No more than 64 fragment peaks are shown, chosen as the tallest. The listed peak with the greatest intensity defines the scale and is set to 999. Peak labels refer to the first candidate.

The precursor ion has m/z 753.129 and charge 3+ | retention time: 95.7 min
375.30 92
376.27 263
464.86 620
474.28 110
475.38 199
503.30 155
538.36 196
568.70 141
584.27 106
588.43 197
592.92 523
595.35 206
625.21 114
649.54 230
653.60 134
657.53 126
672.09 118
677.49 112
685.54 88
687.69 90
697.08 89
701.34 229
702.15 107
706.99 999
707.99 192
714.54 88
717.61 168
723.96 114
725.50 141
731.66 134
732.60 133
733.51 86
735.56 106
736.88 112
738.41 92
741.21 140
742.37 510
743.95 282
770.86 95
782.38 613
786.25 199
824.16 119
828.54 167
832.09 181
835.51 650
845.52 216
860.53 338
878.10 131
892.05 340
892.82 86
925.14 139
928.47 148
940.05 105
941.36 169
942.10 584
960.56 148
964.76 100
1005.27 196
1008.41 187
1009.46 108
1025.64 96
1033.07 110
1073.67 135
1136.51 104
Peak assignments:
| m/z | ion |
|---|---|
| 376.27 | y1 |
| 464.86 | b4 2+ |
| 475.38 | y2 |
| 588.43 | y3 |
| 592.92 | b6 2+ |
| 649.54 | b7 2+ |
| 706.99 | b8 2+ |
| 717.61 | y4 |
| 828.54 | y5-NH3 |
| 835.51 | b10 2+ |
| 845.52 | y5 |
| 892.05 | b11 2+ |
| 960.56 | y6 |
| 1073.67 | y7 |
Possible sequences:
1. [TMT6plex]-K[TMT6plex]LLDQQLDQELVK[TMT6plex] 0.99
Share of listed intensity explained: 37%
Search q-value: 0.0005
From protein: Involucrin (IVL, P07476)
Position in protein: 128-140
Organism: Homo sapiens
Precursor neutral mass: 2256.365 Da
Residues the ladder does not order: K1-D4

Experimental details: Organism: Homo sapiens. Sample conditions: fraction: 17. Protein cleavage by trypsin. The peptide ions were fragmented by CID; the mass spectrometer was Orbitrap Fusion Lumos. The fragment scans are low resolution (about ±0.5 m/z).